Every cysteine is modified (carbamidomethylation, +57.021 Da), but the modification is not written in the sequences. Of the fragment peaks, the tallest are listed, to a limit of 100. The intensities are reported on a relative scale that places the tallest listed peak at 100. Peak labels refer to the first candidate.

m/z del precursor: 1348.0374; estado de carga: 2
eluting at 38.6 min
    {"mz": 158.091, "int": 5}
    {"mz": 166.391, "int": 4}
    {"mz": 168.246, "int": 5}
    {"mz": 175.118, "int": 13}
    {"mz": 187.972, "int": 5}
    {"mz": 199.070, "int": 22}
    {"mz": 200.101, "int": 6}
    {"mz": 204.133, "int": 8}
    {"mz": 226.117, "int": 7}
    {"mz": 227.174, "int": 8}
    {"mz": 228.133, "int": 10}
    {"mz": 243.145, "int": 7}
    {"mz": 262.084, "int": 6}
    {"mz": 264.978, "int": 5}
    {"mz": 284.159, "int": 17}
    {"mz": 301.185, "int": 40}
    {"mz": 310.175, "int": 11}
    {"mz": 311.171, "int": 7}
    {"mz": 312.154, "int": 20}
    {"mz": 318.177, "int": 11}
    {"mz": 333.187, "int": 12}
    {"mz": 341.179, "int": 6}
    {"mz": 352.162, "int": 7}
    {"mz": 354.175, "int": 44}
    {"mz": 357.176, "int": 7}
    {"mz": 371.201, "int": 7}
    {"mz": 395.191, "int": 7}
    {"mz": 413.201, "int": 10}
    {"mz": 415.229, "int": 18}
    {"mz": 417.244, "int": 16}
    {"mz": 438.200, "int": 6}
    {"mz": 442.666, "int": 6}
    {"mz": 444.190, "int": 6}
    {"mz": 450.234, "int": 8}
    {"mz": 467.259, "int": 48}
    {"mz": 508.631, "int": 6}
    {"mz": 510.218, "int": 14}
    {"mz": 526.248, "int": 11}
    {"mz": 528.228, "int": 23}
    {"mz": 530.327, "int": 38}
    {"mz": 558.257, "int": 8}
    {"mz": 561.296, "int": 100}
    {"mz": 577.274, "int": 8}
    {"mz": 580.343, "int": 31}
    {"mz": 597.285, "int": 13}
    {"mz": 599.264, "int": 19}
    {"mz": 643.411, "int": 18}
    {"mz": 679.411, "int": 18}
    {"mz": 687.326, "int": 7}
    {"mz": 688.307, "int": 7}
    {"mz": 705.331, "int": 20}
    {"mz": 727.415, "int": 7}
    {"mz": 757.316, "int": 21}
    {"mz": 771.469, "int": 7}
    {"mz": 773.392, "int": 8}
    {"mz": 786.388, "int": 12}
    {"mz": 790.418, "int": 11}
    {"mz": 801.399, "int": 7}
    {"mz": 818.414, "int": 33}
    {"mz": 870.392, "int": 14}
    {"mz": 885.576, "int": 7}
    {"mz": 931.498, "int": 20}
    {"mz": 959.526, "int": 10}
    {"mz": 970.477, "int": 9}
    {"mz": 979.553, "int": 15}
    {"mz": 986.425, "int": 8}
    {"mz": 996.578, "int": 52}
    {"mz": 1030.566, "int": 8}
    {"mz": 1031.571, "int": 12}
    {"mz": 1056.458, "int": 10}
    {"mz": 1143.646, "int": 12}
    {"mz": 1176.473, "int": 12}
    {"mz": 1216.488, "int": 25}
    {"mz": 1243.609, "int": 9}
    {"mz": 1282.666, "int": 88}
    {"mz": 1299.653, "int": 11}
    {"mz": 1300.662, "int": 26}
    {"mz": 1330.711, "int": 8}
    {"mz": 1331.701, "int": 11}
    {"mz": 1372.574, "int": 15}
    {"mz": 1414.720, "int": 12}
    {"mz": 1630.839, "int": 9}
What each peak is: 310.18: y2 +YK; 526.25: y4 +SE; 597.29: y5 +A; 757.32: y6 +C; 870.39: y7 +L; 1056.46: y9 +AD; 1216.49: y10 +C; 1372.57: y12 +GV; 199.07: b2 +(+26)-DG; 312.15: b3 +L; 413.20: b4 +T; 528.23: b5 +D; 599.26: b6 +A; 1176.47: b11; 395.19: b4-H2O; 510.22: b5-H2O; 284.16: a3
Interpretation: (+26)-DGLTDAYDNNAM(ox)GVCADLCASEYK (confidence 90%)
Mods: an acetaldehyde adduct on the N-terminus and oxidation on M12
Theoretical neutral mass: 2694.0884 Da
Precursor mass error: -10.4 ppm
Share of listed intensity explained: 21%
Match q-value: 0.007
Protein: acetyl-CoA C-acetyltransferase (Fjoh_4612, A5FB08)
Location: 146-169

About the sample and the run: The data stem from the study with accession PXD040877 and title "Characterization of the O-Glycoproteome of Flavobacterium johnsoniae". Taxonomy: Flavobacterium johnsoniae UW101. Recorded for this sample: strain: UW101; material: soluble fraction; extract: SDS-PAGE gel bands, trypsin digest. Peptides were produced with trypsin as the protease. Mass spectrometer: Orbitrap Fusion Lumos.